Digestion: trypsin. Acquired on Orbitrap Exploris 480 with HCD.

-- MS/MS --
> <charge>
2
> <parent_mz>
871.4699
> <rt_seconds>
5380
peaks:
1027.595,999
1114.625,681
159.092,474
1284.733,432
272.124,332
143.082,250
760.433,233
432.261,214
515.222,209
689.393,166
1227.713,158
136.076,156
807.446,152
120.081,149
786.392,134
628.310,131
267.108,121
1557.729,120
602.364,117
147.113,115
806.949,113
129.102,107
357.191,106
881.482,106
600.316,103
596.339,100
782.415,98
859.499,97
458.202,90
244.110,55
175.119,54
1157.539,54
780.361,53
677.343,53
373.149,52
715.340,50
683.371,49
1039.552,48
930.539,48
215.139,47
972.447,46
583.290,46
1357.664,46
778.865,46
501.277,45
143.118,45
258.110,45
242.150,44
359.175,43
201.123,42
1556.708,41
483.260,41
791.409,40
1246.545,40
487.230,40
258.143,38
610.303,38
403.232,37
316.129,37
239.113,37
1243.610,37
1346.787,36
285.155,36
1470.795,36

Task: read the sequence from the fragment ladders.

Charge 2+ and m/z 871.4699 put the neutral mass of the precursor at 1740.925 Da.

Here is the y series, read from the C-terminus and starting from water plus a proton (19.018):
y1 147.113: +128.095 = K
y3 432.261: +285.148 = a gap (could be E + R, or V + W, in either order)
y5 602.364: +170.103 = a gap (could be A + V, or G + L/I, in either order)
y6 689.393: +87.029 = S
y7 760.433: +71.040 = A
y8 859.499: +99.066 = V
y9 930.539: +71.040 = A
y10 1027.595: +97.056 = P
y11 1114.625: +87.030 = S
y12 1227.713: +113.088 = L/I
y13 1284.733: +57.020 = G
y14 1470.795: +186.062 = W
From the final y ion to the whole peptide (MH+): 271.14 = a gap (could be D + R, in either order)

b series from the N-terminal end, starting value H+ (1.007):
b2 143.082: +142.075 = perhaps A + A
b3 272.124: +129.042 = E
b4 458.202: +186.078 = W
b5 515.222: +57.020 = G
b6 628.310: +113.088 = L/I
b7 715.340: +87.030 = S

Combined: [142.075]EWGLSPAVAS[170.103][285.148]K. These steps give only the mass of each gap. Leu and Ile weigh the same, so both are written L.

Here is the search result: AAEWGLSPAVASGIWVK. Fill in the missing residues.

142.075: AA, 142.074 by calculation
170.103: GI, 170.106 by calculation
285.148: WV, 285.148 by calculation
The peptide's calculated mass is 1740.920 Da.

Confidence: 0.99
Peak identities: 147.113 y1; 432.261 y3; 602.364 y5; 689.393 y6; 760.433 y7; 859.499 y8; 930.539 y9; 1027.595 y10; 1114.625 y11; 1227.713 y12; 1284.733 y13; 1470.795 y14; 143.082 b2; 272.124 b3; 458.202 b4; 515.222 b5; 628.310 b6; 715.340 b7; 129.102 y1-H2O; 610.303 b6-H2O; 487.230 a5; 600.316 a6; 201.123 internal-LS; 242.150 internal-AVA; 244.110 internal-WG; 258.143 internal-GLS; 316.129 internal-EW; 357.191 internal-WGL; 373.149 internal-EWG; 159.092 imm. W